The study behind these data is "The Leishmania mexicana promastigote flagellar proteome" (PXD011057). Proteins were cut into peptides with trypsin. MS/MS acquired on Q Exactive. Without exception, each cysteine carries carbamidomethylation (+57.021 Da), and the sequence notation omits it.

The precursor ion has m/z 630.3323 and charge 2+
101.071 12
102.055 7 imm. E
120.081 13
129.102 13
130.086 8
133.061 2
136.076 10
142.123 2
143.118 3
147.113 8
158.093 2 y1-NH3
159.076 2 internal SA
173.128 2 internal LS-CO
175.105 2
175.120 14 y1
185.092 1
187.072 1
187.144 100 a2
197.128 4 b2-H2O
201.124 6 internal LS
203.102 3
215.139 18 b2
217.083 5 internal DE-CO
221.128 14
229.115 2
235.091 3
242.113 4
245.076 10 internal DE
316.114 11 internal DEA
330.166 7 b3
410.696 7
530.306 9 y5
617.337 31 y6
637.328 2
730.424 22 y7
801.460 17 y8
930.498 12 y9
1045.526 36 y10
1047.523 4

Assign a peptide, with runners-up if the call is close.
TIDEALSAVNAR, very strong

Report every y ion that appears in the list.
y1, y5, y6, y7, y8, y9 and y10.

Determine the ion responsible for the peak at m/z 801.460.
At m/z 801.460 the ion is y8, which denotes the last 8 residues (ALSAVNAR), charge 1+.

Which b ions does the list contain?
b2 and b3.